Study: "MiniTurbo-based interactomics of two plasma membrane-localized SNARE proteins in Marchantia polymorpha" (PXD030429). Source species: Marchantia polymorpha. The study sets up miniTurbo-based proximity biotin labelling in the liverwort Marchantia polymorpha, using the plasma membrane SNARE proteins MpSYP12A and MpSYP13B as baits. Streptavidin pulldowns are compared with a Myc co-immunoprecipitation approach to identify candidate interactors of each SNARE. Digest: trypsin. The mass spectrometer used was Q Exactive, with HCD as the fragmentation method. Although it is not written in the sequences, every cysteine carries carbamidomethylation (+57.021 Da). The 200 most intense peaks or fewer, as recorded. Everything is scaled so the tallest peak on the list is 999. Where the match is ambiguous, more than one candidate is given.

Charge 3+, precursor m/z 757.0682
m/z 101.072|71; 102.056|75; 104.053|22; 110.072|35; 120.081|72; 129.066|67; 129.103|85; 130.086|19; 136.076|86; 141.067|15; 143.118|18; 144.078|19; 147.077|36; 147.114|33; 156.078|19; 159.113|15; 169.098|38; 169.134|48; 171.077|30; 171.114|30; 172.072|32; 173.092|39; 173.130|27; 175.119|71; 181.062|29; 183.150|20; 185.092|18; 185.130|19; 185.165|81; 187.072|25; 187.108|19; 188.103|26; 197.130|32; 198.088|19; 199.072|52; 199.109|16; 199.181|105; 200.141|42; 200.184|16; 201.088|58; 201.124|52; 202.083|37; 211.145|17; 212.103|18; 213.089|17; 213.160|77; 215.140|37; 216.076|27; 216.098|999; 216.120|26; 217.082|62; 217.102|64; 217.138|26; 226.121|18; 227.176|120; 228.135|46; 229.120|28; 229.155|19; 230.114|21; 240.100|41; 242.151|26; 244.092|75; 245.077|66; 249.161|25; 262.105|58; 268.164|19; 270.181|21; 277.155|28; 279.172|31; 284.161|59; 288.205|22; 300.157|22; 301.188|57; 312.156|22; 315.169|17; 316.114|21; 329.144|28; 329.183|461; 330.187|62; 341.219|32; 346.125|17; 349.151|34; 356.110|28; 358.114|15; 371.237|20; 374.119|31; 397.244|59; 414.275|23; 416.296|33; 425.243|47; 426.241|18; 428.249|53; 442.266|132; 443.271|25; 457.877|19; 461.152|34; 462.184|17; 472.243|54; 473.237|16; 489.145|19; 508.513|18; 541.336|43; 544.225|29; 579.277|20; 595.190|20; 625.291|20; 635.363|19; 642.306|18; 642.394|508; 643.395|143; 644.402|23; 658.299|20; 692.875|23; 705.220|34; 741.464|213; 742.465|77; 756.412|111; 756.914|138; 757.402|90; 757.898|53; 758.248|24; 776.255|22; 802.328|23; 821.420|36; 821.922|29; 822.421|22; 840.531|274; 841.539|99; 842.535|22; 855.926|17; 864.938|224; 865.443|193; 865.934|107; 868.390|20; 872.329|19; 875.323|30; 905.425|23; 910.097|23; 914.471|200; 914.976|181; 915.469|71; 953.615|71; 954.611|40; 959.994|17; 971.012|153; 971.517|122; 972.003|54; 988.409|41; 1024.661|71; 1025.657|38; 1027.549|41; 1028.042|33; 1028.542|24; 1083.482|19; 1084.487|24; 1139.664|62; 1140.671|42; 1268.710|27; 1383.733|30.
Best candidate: TNILVSEEDEDAIVVPEKLR (0.99)
Modified residues: none | Chemical formula: C98H165N25O36 | Calculated monoisotopic mass: 2268.1849 Da | Intensity explained: 66% | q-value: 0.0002 | Organism: Marchantia polymorpha | Residues whose order the peaks leave open: T1-N2, E7-D9, E10-D11, P16-E17
Labelled peaks: y1 at 175.119; y2 at 288.205; y3 at 416.296; y5 at 642.394; y6 at 741.464; y6²⁺ at 371.237; y7 at 840.531; y8 at 953.615; y9 at 1024.661; y11 at 1268.710; y14²⁺ at 821.420; y15²⁺ at 864.938; y16²⁺ at 914.471; y17²⁺ at 971.012; y18²⁺ at 1027.549; b2 at 216.098; b3 at 329.183; b4 at 442.266; b5 at 541.336; y3-NH3²⁺ at 200.141; y15-H2O²⁺ at 855.926; b2-H2O at 198.088; b2-NH3 at 199.072; b3-NH3 at 312.156; b4-NH3 at 425.243; a2 at 188.103; a3 at 301.188; a4 at 414.275; int VS-CO at 159.113; int VS-H2O at 169.098; int VP-CO at 169.134; int AI at 185.130; int LV-CO at 185.165; int DA at 187.072; int VS at 187.108; int VP at 197.130; int IL-CO at 199.181; int LV at 213.160; int SE at 217.082; int IL at 227.176; int NI at 228.135; int ED at 245.077; int DAI at 300.157; int EDA at 316.114; int NIL at 341.219; int SEE at 346.125; int EED-H2O at 356.110; int EED at 374.119; int SEED at 461.152; int EDED at 489.145; imm E at 102.056; int IL-CO isotope at 200.184; b2 isotope at 217.102; b3 isotope at 330.187; b4 isotope at 443.271; y5 isotope at 643.395; y5 2nd isotope at 644.402; y6 isotope at 742.465; y14²⁺ isotope at 821.922; y14²⁺ 2nd isotope at 822.421; y7 isotope at 841.539; y7 2nd isotope at 842.535; y15²⁺ isotope at 865.443; y16²⁺ isotope at 914.976; y8 isotope at 954.611; y17²⁺ isotope at 971.517; y9 isotope at 1025.657; y18²⁺ isotope at 1028.042; y18²⁺ 2nd isotope at 1028.542